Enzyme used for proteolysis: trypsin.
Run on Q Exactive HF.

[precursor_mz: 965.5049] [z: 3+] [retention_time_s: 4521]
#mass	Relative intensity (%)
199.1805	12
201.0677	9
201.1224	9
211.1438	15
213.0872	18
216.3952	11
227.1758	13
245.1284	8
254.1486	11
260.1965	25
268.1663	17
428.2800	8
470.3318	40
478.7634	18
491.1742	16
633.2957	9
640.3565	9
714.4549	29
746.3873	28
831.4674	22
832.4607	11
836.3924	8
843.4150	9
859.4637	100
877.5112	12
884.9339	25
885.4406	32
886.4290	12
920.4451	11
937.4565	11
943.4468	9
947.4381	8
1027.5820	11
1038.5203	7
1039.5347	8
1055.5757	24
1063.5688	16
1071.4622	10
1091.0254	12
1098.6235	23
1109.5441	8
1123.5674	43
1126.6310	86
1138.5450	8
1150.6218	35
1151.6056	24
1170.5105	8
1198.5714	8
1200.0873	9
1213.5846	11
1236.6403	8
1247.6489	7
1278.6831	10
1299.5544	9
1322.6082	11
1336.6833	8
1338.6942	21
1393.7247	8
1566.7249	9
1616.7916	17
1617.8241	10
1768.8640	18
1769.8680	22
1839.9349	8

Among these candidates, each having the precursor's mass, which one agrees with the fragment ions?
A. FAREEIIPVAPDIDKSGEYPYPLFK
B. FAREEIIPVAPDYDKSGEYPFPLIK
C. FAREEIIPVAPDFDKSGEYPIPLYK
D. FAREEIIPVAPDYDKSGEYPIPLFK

Option B: FAREEIIPVAPDYDKSGEYPFPLIK.

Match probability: 99%
Labelled peaks: y(2) 260.1965, y(4) 470.3318, y(6) 714.4549, y(7) 877.5112, y(9) 1063.5688, y(10) 1150.6218, y(12) 1393.7247, y(15) 1768.8640, y(15)^2 884.9339, y(16) 1839.9349, y(16)^2 920.4451, b(5) 633.2957, b(6) 746.3873, b(7) 859.4637, b(8)^2 478.7634, b(9) 1055.5757, b(10) 1126.6310, b(12) 1338.6942, b(14) 1616.7916, b(19)^2 1091.0254, a(7) 831.4674, a(10) 1098.6235, internal-II-CO 199.1805, internal-IP 211.1438, internal-PD 213.0872, internal-II 227.1758, internal-PF 245.1284, internal-PVA 268.1663, internal-PDYD 491.1742, y(15)^2 M+1 885.4406, y(15) M+1 1769.8680